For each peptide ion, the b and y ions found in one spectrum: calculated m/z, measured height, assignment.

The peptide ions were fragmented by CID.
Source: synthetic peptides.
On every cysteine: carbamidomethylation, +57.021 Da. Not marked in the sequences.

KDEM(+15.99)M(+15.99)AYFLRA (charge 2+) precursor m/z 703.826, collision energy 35
244.129 : 19 [b(2)]
246.156 : 25 [y(2)]
335.190 : 1 [y(5)++]
359.240 : 33 [y(3)]
373.172 : 29 [b(3)]
444.226 : 9 [y(7)++]
506.309 : 104 [y(4)]
517.744 : 22 [y(8)++]
520.207 : 16 [b(4)]
524.709 : 5 [b(8)++]
581.251 : 4 [b(9)++]
582.265 : 9 [y(9)++]
639.778 : 1000 [y(10)++]
659.302 : 400 [b(10)++]
667.243 : 21 [b(5)]
669.372 : 98 [y(5)]
738.280 : 16 [b(6)]
740.409 : 64 [y(6)]
887.444 : 58 [y(7)]
901.343 : 50 [b(7)]
1034.480 : 89 [y(8)]
1048.411 : 28 [b(8)]
1161.495 : 36 [b(9)]
1163.522 : 67 [y(9)]
1278.549 : 210 [y(10)]

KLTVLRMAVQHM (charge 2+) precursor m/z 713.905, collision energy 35
242.186 : 16 [b(2)]
287.117 : 173 [y(2)]
343.234 : 8 [b(3)]
356.247 : 7 [b(6)++]
415.176 : 49 [y(3)]
442.302 : 26 [b(4)]
457.286 : 10 [b(8)++]
493.257 : 41 [y(8)++]
506.820 : 17 [b(9)++]
514.244 : 72 [y(4)]
555.386 : 33 [b(5)]
570.850 : 56 [b(10)++]
585.281 : 69 [y(5)]
593.315 : 138 [y(10)++]
639.379 : 1000 [b(11)++]
649.857 : 371 [y(11)++]
716.322 : 1 [y(6)]
842.528 : 49 [b(7)]
872.423 : 72 [y(7)]
913.565 : 162 [b(8)]
985.507 : 99 [y(8)]
1012.634 : 339 [b(9)]
1084.575 : 50 [y(9)]
1140.692 : 490 [b(10)]
1185.623 : 104 [y(10)]
1277.751 : 4 [b(11)]
1298.707 : 30 [y(11)]

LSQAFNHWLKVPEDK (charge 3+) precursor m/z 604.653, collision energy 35
196.095 : 11 [y(3)++]
201.123 : 57 [b(2)]
244.621 : 45 [y(4)++]
262.140 : 261 [y(2)]
294.155 : 12 [y(5)++]
329.182 : 36 [b(3)]
358.203 : 6 [y(6)++]
391.182 : 21 [y(3)]
399.698 : 7 [b(7)++]
400.219 : 45 [b(4)]
488.235 : 163 [y(4)]
507.785 : 46 [y(8)++]
547.287 : 67 [b(5)]
549.280 : 22 [b(9)++]
576.314 : 230 [y(9)++]
587.304 : 342 [y(5)]
613.327 : 6 [b(10)++]
633.336 : 106 [y(10)++]
662.862 : 213 [b(11)++]
706.870 : 452 [y(11)++]
711.388 : 59 [b(12)++]
715.398 : 69 [y(6)]
742.388 : 1000 [y(12)++]
775.909 : 871 [b(13)++]
798.389 : 181 [b(7)]
806.418 : 713 [y(13)++]
828.483 : 43 [y(7)]
833.423 : 243 [b(14)++]
849.934 : 527 [y(14)++]
984.469 : 15 [b(8)]
1014.562 : 11 [y(8)]
1097.553 : 37 [b(9)]
1151.621 : 6 [y(9)]
1225.648 : 3 [b(10)]
1324.716 : 9 [b(11)]

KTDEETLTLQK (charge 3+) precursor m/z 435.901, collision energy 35
138.089 : 6 [y(2)++]
147.113 : 77 [y(1)]
173.092 : 76 [b(3)++]
194.631 : 9 [y(3)++]
230.150 : 17 [b(2)]
237.613 : 65 [b(4)++]
245.155 : 86 [y(4)++]
275.171 : 58 [y(2)]
301.697 : 233 [y(5)++]
302.135 : 233 [b(5)++]
345.177 : 27 [b(3)]
352.221 : 396 [y(6)++]
352.659 : 396 [b(6)++]
388.255 : 251 [y(3)]
409.201 : 268 [b(7)++]
459.724 : 265 [b(8)++]
474.219 : 206 [b(4)]
481.264 : 5 [y(8)++]
489.303 : 1000 [y(4)]
516.266 : 44 [b(9)++]
538.777 : 17 [y(9)++]
580.296 : 445 [b(10)++]
589.301 : 32 [y(10)++]
602.387 : 217 [y(5)]
603.262 : 364 [b(5)]
703.435 : 107 [y(6)]
704.310 : 289 [b(6)]
817.394 : 65 [b(7)]
918.441 : 11 [b(8)]
1031.526 : 3 [b(9)]

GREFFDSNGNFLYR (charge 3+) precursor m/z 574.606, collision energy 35
172.090 : 7 [b(3)++]
175.119 : 118 [y(1)]
214.130 : 14 [b(2)]
226.137 : 3 [y(3)++]
245.624 : 1 [b(4)++]
299.671 : 119 [y(4)++]
319.158 : 48 [b(5)++]
338.182 : 885 [y(2)]
343.172 : 8 [b(3)]
356.692 : 156 [y(5)++]
376.672 : 184 [b(6)++]
385.203 : 65 [y(6)++]
420.188 : 275 [b(7)++]
442.225 : 226 [y(7)++]
451.266 : 1000 [y(3)]
477.209 : 446 [b(8)++]
485.741 : 186 [y(8)++]
490.241 : 70 [b(4)]
505.720 : 272 [b(9)++]
543.254 : 86 [y(9)++]
598.335 : 816 [y(4)]
616.788 : 27 [y(10)++]
636.276 : 663 [b(11)++]
637.309 : 174 [b(5)]
690.323 : 31 [y(11)++]
692.818 : 579 [b(12)++]
712.378 : 253 [y(5)]
752.336 : 380 [b(6)]
769.399 : 437 [y(6)]
774.349 : 333 [b(13)++]
839.368 : 154 [b(7)]
883.442 : 124 [y(7)]
953.411 : 135 [b(8)]
970.474 : 32 [y(8)]
1010.433 : 47 [b(9)]
1085.501 : 15 [y(9)]
1124.476 : 27 [b(10)]
1271.544 : 3 [b(11)]

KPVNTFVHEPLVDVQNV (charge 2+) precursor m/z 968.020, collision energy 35
325.223 : 26 [b(3)]
360.188 : 43 [y(3)]
439.266 : 16 [b(4)]
459.256 : 44 [y(4)]
462.259 : 6 [b(8)++]
526.780 : 11 [b(9)++]
540.314 : 29 [b(5)]
574.283 : 43 [y(5)]
575.299 : 15 [y(10)++]
575.306 : 15 [b(10)++]
631.848 : 48 [b(11)++]
673.352 : 37 [y(6)]
681.382 : 159 [b(12)++]
687.382 : 71 [b(6)]
698.367 : 5 [y(12)++]
738.896 : 269 [b(13)++]
786.436 : 243 [y(7)]
786.451 : 243 [b(7)]
788.430 : 436 [b(14)++]
805.912 : 9 [y(14)++]
852.459 : 975 [b(15)++]
855.446 : 9 [y(15)++]
883.488 : 594 [y(8)]
903.973 : 46 [y(16)++]
909.481 : 1000 [b(16)++]
923.510 : 279 [b(8)]
1012.531 : 84 [y(9)]
1052.552 : 874 [b(9)]
1149.590 : 256 [y(10)]
1149.605 : 256 [b(10)]
1248.658 : 99 [y(11)]
1262.689 : 166 [b(11)]
1361.758 : 518 [b(12)]
1395.727 : 45 [y(12)]
1476.785 : 292 [b(13)]
1496.774 : 24 [y(13)]
1575.853 : 281 [b(14)]
1610.817 : 91 [y(14)]
1703.911 : 17 [b(15)]
1709.886 : 40 [y(15)]
1806.938 : 9 [y(16)]
1817.954 : 1 [b(16)]

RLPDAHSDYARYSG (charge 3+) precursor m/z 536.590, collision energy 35
163.071 : 2 [y(2)]
184.126 : 1 [b(3)++]
270.192 : 6 [b(2)]
277.140 : 1 [y(5)++]
277.158 : 1 [b(5)++]
326.135 : 5 [y(3)]
345.688 : 87 [b(6)++]
358.672 : 2 [y(6)++]
367.245 : 4 [b(3)]
389.204 : 59 [b(7)++]
446.717 : 87 [b(8)++]
459.701 : 4 [y(8)++]
482.236 : 1000 [y(4)]
482.272 : 1000 [b(4)]
528.231 : 57 [y(9)++]
528.249 : 57 [b(9)++]
553.273 : 218 [y(5)]
553.309 : 218 [b(5)]
563.749 : 484 [y(10)++]
563.767 : 484 [b(10)++]
621.263 : 1 [y(11)++]
641.818 : 7 [b(11)++]
669.789 : 20 [y(12)++]
690.368 : 18 [b(6)]
716.336 : 114 [y(6)]
723.350 : 8 [b(12)++]
726.331 : 11 [y(13)++]
777.400 : 2 [b(7)]
831.363 : 119 [y(7)]
892.427 : 2 [b(8)]
918.395 : 278 [y(8)]
1055.454 : 2 [y(9)]
1055.490 : 2 [b(9)]
1126.491 : 1 [y(10)]
1126.528 : 1 [b(10)]
1338.571 : 1 [y(12)]

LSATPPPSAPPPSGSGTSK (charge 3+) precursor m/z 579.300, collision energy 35
168.100 : 1 [y(3)++]
201.123 : 14 [b(2)]
234.145 : 2 [y(2)]
240.127 : 1 [y(5)++]
272.160 : 7 [b(3)]
312.153 : 3 [y(7)++]
335.193 : 2 [y(3)]
373.208 : 102 [b(4)]
392.214 : 5 [y(4)]
409.206 : 46 [y(9)++]
457.733 : 1000 [y(10)++]
470.261 : 16 [b(5)]
479.246 : 12 [y(5)]
493.251 : 55 [y(11)++]
536.267 : 21 [y(6)]
536.767 : 21 [y(12)++]
567.314 : 467 [b(6)]
585.293 : 1 [y(13)++]
623.299 : 10 [y(7)]
633.820 : 41 [y(14)++]
664.366 : 11 [b(7)]
682.346 : 287 [y(15)++]
720.352 : 82 [y(8)]
732.870 : 26 [y(16)++]
751.398 : 31 [b(8)]
768.389 : 61 [y(17)++]
811.905 : 25 [y(18)++]
817.405 : 166 [y(9)]
822.436 : 281 [b(9)]
914.458 : 90 [y(10)]
919.488 : 8 [b(10)]
985.495 : 1 [y(11)]
1072.527 : 1 [y(12)]
1169.580 : 1 [y(13)]

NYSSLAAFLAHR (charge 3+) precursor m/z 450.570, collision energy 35
156.593 : 4 [y(2)++]
175.119 : 33 [y(1)]
192.111 : 19 [y(3)++]
248.653 : 30 [y(4)++]
278.114 : 640 [b(2)]
312.178 : 60 [y(2)]
322.187 : 114 [y(5)++]
357.706 : 205 [y(6)++]
365.146 : 38 [b(3)]
383.215 : 175 [y(3)]
393.224 : 360 [y(7)++]
493.283 : 1000 [y(9)++]
496.299 : 100 [y(4)]
565.262 : 2 [b(5)]
618.330 : 606 [y(11)++]
636.299 : 9 [b(6)]
643.367 : 40 [y(5)]
707.336 : 12 [b(7)]
714.405 : 26 [y(6)]
785.442 : 11 [y(7)]
854.404 : 11 [b(8)]
898.526 : 10 [y(8)]
967.488 : 1 [b(9)]
985.558 : 1 [y(9)]
1038.526 : 1 [b(10)]

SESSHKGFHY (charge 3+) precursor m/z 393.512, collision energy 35
182.081 : 37 [y(1)]
217.082 : 170 [b(2)]
262.119 : 1 [y(4)++]
264.606 : 2 [b(5)++]
304.114 : 43 [b(3)]
319.140 : 17 [y(2)]
326.166 : 41 [y(5)++]
328.654 : 6 [b(6)++]
394.696 : 1 [y(6)++]
438.212 : 51 [y(7)++]
466.208 : 5 [y(3)]
481.728 : 1000 [y(8)++]
499.228 : 132 [b(9)++]
523.230 : 39 [y(4)]
528.205 : 15 [b(5)]
546.249 : 97 [y(9)++]
651.325 : 12 [y(5)]
656.300 : 1 [b(6)]
713.321 : 1 [b(7)]
788.384 : 2 [y(6)]
860.390 : 1 [b(8)]